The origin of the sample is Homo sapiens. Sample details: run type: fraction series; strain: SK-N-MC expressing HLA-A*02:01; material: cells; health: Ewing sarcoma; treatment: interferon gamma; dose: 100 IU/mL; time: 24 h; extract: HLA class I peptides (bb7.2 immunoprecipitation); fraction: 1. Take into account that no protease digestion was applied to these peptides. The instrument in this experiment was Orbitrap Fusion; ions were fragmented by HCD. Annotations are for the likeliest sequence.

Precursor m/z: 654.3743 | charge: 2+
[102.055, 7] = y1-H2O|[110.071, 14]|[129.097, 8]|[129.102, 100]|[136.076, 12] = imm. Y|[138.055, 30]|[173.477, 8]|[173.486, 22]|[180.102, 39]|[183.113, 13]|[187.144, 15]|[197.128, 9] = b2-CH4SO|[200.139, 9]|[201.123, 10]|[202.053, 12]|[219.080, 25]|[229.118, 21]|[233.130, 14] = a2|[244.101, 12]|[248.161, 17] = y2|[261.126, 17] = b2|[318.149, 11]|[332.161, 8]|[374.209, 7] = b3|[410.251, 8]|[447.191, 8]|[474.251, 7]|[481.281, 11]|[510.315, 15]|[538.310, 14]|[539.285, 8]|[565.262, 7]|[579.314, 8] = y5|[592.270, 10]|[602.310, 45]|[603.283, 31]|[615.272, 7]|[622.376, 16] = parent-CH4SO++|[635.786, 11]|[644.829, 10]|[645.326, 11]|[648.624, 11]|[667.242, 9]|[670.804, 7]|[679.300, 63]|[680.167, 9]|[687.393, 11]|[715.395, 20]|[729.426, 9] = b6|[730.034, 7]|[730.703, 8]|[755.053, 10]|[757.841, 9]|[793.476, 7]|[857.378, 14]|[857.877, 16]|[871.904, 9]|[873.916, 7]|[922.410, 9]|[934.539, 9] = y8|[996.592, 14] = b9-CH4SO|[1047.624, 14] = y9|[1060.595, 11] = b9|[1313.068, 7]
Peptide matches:
1. IM[Oxidation]LKLNPYAKT [0.90]
PTMs: oxidation on M2 | Monoisotopic mass: 1306.7319 Da | Precursor mass error: +1.6 ppm | Explained intensity: 17% | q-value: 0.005 | Protein's organism: Homo sapiens | Observed mass: 1306.734 Da